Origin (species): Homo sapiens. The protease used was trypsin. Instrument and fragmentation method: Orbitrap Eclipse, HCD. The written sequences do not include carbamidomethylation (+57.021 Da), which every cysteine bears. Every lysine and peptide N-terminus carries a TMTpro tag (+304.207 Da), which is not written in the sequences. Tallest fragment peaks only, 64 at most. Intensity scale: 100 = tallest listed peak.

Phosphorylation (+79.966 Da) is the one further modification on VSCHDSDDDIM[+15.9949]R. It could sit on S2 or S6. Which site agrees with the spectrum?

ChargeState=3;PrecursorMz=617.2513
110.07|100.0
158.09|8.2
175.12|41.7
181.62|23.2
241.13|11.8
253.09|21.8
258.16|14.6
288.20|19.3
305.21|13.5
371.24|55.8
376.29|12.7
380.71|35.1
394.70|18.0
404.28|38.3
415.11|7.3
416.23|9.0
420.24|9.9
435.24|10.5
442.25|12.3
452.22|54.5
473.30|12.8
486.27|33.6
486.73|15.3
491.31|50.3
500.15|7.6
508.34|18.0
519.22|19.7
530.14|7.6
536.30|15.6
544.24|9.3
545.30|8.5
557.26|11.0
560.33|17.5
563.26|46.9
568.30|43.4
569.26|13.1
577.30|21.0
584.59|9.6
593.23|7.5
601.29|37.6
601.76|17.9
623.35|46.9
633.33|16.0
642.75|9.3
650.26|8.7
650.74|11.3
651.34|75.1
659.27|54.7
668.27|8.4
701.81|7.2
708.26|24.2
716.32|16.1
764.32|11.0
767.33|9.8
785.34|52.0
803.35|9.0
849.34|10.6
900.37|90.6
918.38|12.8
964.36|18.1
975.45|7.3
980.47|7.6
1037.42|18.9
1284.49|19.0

Position of the modification: S6. Written out: VSCHDS[+79.9663]DDDIM[+15.9949]R. Looking at b5++ at 452.22, b2 at 491.31 and b3 at 651.34, the match is with S6, not with S2.

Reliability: 99%
Fragment assignments: 110.07 (immonium H), 651.34 (b3), 371.24 (y3-CH4SO), 659.27 (b9-H3PO4++), 452.22 (b5++), 491.31 (b2), 623.35 (a3), 175.12 (y1), 404.28 (b1), 601.29 (y5-CH4SO), 486.27 (y4-CH4SO), 708.26 (b9++), 253.09 (internal HD), 964.36 (y8-H3PO4), 394.70 (b4++), 601.76 (b8-H3PO4++), 716.32 (y6-CH4SO), 633.33 (b3-H2O), 486.73 (b6-H3PO4++), 258.16 (y2-CH4SO), 305.21 (whole tag), 473.30 (b2-H2O), 376.29 (a1), 650.74 (b8++), 849.34 (y7-H3PO4), 435.24 (y3), 584.59 (precursor-H3PO4+++), 544.24 (b7-H3PO4++), 158.09 (y1-NH3), 500.15 (internal SCHD), 593.23 (b7++)